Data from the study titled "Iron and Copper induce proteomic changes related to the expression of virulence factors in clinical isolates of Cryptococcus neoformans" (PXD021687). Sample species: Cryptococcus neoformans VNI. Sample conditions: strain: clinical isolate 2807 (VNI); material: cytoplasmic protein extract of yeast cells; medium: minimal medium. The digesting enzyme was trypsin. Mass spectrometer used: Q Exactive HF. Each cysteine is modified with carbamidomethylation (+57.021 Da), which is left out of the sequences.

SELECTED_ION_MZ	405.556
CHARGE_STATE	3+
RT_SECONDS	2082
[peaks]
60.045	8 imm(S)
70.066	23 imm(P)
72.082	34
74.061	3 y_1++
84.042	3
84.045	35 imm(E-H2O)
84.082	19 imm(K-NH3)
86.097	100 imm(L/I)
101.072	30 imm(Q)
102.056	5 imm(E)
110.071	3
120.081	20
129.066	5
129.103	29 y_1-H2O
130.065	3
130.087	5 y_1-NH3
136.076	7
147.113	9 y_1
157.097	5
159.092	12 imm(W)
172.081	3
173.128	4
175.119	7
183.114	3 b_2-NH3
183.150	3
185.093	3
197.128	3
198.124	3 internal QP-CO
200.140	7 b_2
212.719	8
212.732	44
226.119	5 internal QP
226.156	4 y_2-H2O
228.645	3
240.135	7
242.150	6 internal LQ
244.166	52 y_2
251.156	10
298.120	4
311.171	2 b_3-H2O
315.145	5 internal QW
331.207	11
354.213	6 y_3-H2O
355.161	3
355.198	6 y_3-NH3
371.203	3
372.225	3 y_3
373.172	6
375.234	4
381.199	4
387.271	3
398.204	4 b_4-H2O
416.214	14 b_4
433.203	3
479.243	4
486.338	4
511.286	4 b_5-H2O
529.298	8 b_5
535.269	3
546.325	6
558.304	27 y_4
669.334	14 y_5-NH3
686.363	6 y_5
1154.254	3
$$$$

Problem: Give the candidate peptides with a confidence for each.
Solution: AKESLQWQPK
Estimated confidence: 99%

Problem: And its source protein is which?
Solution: UDP-glucuronic acid decarboxylase 1 (CNAG_03322, J9VQK9), residues 378 to 387.

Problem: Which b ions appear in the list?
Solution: b2, b4 and b5.

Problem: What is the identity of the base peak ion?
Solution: m/z 86.097 is assigned as imm(L/I), that is, the immonium ion of leucine or isoleucine.

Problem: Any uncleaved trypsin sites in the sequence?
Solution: The number of missed sites is 1: after K2.